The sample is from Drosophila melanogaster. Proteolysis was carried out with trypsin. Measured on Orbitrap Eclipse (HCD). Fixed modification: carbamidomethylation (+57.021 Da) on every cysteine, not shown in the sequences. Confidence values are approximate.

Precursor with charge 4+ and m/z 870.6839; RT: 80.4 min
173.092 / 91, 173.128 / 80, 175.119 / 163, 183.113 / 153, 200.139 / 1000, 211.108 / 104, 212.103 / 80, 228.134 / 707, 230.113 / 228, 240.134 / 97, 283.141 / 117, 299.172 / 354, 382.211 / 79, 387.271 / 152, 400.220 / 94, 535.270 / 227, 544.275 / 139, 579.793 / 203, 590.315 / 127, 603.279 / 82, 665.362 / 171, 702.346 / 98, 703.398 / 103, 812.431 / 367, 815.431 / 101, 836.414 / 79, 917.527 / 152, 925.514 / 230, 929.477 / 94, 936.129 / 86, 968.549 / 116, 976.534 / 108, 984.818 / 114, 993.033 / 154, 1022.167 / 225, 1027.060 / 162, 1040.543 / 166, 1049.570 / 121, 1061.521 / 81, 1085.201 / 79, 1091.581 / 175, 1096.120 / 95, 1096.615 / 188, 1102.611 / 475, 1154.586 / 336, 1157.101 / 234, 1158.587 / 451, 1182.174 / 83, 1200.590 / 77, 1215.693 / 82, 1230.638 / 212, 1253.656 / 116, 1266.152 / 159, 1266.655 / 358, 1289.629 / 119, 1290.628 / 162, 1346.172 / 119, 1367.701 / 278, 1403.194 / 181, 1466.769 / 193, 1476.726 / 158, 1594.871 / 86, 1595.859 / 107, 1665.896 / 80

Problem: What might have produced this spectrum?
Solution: NLATQFNCAFMETSAKAKVNVNDIFYDLVR
Reliability: 99%

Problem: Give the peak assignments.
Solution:
- a2, 200.139
- b2, 228.134
- y6, 812.431
- y22++ isotope, 1266.655
- b3, 299.172
- y9, 1154.586
- y11, 1367.701
- y20++, 1157.101
- y7, 925.514
- int(TQ), 230.113
- y21++, 1230.638
- y12, 1466.769
- y24++, 1403.194
- y19++, 1091.581
- y5, 665.362
- y8, 1040.543
- y1, 175.119
- y18++, 1027.060
- y22++, 1266.152
- y25++, 1476.726
- y3, 387.271
- y23++, 1346.172
- y10, 1253.656
- y25+++, 984.818
- y17++, 976.534
- b2-NH3, 211.108
- b4, 400.220
- int(AT), 173.092
- y13, 1594.871
- y14, 1665.896
- int(TQ-H2O), 212.103
- b4-H2O, 382.211

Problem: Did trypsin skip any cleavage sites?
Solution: 2; cleavage was missed after K16 and K18.

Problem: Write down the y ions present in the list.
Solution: y1, y3, y5, y6, y7, y8, y9, y10, y11, y12, y13, y14, y17, y18, y19, y20, y21, y22, y23, y24 and y25.